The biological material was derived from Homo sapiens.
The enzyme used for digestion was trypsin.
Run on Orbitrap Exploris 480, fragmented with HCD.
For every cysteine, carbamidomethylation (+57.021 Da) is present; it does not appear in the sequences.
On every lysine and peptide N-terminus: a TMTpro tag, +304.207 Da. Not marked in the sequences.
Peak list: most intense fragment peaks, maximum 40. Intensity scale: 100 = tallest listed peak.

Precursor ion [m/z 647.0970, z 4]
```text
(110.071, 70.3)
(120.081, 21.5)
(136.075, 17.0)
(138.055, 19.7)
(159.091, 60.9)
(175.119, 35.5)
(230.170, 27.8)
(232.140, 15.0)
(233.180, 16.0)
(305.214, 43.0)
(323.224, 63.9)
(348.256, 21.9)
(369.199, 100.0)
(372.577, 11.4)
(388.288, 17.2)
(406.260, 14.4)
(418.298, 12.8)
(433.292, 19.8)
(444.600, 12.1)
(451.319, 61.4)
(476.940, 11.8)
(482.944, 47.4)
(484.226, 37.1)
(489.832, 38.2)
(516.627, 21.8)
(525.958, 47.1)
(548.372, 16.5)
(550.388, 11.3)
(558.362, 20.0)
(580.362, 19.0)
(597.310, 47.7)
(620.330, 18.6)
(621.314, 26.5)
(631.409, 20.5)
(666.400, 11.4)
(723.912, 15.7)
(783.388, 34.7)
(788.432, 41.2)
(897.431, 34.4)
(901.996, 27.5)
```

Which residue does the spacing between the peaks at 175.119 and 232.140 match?
The step is 57.021; glycine (G) has residue mass 57.021 and matches it.

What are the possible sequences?
QKLHTDDELNWLDHGR (0.99)

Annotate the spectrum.
110.071 = immonium H | 159.091 = immonium W | 175.119 = y1 | 232.140 = y2 | 305.214 = intact tag | 369.199 = y3 | 372.577 = b4^3 | 406.260 = b5^3 | 433.292 = b2^2 | 444.600 = b6^3 | 482.944 = b7^3 | 484.226 = y4 | 489.832 = b3^2 | 525.958 = b8^3 | 558.362 = b4^2 | 597.310 = y5 | 666.400 = b6^2 | 723.912 = b7^2 | 783.388 = y6 | 788.432 = b8^2 | 897.431 = y7 | 901.996 = b10^2

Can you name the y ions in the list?
y1, y2, y3, y4, y5, y6 and y7.

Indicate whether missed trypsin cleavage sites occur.
Number missed: 1, directly after K2.

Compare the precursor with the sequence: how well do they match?
The m/z should be 647.0984 in theory, so the error is -2.1 ppm.

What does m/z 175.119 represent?
The identity of the m/z 175.119 peak is y1: the last residue (R), charge 1+.